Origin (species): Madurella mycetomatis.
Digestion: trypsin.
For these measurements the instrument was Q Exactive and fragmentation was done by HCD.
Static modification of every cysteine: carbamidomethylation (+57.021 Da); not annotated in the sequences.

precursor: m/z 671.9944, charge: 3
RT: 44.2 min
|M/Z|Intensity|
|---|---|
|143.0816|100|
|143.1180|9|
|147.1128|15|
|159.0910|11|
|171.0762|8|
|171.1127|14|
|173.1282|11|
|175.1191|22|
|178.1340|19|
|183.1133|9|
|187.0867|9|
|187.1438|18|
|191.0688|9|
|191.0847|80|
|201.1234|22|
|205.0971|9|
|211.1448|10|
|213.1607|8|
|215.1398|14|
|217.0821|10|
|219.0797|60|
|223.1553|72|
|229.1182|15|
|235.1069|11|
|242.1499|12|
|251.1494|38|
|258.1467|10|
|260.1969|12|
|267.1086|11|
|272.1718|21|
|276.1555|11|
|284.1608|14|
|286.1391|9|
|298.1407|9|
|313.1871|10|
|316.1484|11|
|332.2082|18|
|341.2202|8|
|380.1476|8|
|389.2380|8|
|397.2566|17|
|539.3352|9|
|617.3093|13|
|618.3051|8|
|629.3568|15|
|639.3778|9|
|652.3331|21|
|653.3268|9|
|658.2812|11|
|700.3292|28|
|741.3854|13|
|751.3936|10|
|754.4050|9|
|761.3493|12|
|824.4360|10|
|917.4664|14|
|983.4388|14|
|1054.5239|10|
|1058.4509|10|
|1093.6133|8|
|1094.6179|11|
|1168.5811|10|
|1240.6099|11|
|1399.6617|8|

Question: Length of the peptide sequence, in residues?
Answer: The peptide is 18 residues long.

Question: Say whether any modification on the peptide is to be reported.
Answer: None.

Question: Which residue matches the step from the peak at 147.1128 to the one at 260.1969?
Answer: The two peaks differ by 113.0841; this matches leucine or isoleucine (L/I), residue mass 113.0841.

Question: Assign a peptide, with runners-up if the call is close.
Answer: SMVTDLGAANHYDLEHLK (very strong, 99%)

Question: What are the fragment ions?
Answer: 147.1128 y1 | 191.0847 a2 | 219.0797 b2 | 242.1499 int. LGA | 260.1969 y2 | 286.1391 int. DLG | 298.1407 int. VTD-H2O | 313.1871 int. LGAA | 316.1484 int. VTD | 397.2566 y3 | 639.3778 y5 | 754.4050 y6 | 917.4664 y7 | 1054.5239 y8 | 1168.5811 y9

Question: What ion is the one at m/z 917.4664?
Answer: The peak at m/z 917.4664 comes from y7, that is, the last 7 residues (YDLEHLK), charge 1+.